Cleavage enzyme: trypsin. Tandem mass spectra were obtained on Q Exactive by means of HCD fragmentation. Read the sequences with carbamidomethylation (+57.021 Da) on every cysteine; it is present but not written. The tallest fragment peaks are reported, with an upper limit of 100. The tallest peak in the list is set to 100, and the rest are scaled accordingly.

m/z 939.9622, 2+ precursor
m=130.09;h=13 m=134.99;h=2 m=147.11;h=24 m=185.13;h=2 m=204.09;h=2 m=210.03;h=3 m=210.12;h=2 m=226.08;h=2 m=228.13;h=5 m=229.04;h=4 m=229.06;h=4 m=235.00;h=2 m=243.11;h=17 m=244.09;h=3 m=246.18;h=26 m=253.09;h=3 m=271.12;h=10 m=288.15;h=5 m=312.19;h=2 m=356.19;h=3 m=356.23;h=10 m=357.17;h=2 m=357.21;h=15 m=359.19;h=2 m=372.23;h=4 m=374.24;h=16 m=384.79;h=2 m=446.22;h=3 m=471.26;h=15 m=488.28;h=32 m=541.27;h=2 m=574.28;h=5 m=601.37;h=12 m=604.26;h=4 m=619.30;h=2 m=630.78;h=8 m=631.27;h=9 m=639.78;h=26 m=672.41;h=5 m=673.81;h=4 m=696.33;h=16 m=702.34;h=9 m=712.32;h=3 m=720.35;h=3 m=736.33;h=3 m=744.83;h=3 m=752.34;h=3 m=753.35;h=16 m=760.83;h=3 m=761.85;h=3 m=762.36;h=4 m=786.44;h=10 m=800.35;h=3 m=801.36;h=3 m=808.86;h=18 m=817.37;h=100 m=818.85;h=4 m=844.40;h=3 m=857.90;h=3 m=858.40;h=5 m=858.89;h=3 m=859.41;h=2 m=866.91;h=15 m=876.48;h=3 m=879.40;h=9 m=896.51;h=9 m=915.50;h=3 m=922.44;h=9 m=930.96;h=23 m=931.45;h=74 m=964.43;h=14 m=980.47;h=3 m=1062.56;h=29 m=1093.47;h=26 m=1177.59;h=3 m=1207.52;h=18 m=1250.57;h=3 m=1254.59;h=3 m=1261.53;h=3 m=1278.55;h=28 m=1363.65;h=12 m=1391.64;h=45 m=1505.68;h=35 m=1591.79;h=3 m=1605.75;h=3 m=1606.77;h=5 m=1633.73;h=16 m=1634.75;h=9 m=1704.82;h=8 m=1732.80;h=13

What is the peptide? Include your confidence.
1) MRASQQDFENALNQVK | 0.99

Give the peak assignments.
* 130.09 = y1-NH3
* 147.11 = y1
* 185.13 = int. AL
* 228.13 = int. LN
* 243.11 = int. NQ
* 244.09 = int. QD
* 246.18 = y2
* 271.12 = b2-NH3
* 288.15 = b2
* 356.19 = int. LNQ
* 356.23 = y3-H2O
* 357.21 = y3-NH3
* 359.19 = b3
* 374.24 = y3
* 446.22 = b4
* 471.26 = y4-NH3
* 488.28 = y4
* 574.28 = b5
* 601.37 = y5
* 604.26 = b10^2
* 630.78 = b11-H2O^2
* 631.27 = b11-NH3^2
* 639.78 = b11^2
* 672.41 = y6
* 696.33 = b12^2
* 702.34 = b6
* 744.83 = b13-NH3^2
* 753.35 = b13^2
* 786.44 = y7
* 800.35 = b7-NH3
* 808.86 = b14-NH3^2
* 817.37 = b7
* 857.90 = b15-H2O^2
* 858.40 = b15-NH3^2
* 866.91 = b15^2
* 915.50 = y8
* 930.96 = precursor-H2O^2
* 931.45 = precursor-NH3^2
* 964.43 = b8
* 1062.56 = y9
* 1093.47 = b9
* 1177.59 = y10
* 1207.52 = b10
* 1250.57 = a11
* 1261.53 = b11-NH3
* 1278.55 = b11
* 1363.65 = a12
* 1391.64 = b12
* 1505.68 = b13
* 1591.79 = y14
* 1605.75 = a14
* 1606.77 = a14 13C
* 1633.73 = b14
* 1704.82 = a15
* 1732.80 = b15

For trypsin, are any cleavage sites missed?
1; cleavage was missed after R2.

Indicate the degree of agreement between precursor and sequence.
From the calculated m/z, 939.9600, an error of +2.4 ppm follows.

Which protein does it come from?
Enoyl-CoA delta isomerase 2 (Eci2, Q9WUR2), residues 34 to 49.

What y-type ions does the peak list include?
y1, y2, y3, y4, y5, y6, y7, y8, y9, y10 and y14.